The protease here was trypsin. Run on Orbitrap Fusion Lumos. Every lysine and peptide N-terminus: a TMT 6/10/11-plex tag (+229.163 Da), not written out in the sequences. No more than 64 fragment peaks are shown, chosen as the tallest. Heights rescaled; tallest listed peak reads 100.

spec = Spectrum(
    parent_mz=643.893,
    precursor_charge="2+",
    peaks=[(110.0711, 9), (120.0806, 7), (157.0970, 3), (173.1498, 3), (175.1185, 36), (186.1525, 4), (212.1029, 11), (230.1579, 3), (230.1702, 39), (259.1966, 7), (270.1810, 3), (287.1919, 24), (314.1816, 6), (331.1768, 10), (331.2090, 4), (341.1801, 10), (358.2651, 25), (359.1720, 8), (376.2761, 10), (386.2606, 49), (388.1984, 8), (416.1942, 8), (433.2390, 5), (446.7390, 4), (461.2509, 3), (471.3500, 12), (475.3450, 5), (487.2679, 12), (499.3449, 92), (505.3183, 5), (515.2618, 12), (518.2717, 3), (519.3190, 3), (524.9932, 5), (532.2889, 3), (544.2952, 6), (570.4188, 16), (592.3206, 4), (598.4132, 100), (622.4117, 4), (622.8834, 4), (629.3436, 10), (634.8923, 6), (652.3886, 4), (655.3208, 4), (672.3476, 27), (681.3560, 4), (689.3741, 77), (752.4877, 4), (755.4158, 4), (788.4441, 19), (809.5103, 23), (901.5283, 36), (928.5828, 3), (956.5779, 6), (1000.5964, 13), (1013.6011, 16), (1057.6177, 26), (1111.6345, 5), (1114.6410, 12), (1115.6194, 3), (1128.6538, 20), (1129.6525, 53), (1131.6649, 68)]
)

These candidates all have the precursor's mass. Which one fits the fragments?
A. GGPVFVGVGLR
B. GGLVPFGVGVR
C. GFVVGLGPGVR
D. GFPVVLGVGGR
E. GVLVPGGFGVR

E - GVLVPGGFGVR. Matching b and y ions: 3 for A, 6 for B, 6 for C, 3 for D and 15 for E.

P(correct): 0.99
Annotation:
120.0806	immonium F
157.0970	internal GV
175.1185	y1
212.1029	internal PGG
230.1702	intact tag
259.1966	a1
287.1919	b1
314.1816	y3-NH3
331.2090	y3
358.2651	a2
359.1720	internal PGGF
386.2606	b2
416.1942	internal PGGFG
461.2509	y4-NH3
471.3500	a3
499.3449	b3
515.2618	internal PGGFGV
518.2717	y5-NH3
570.4188	a4
592.3206	y6
598.4132	b4
634.8923	parent-H2O²⁺
672.3476	y7-NH3
689.3741	y7
752.4877	b6
788.4441	y8
809.5103	b7
901.5283	y9
928.5828	a8
956.5779	b8
1000.5964	y10
1013.6011	b9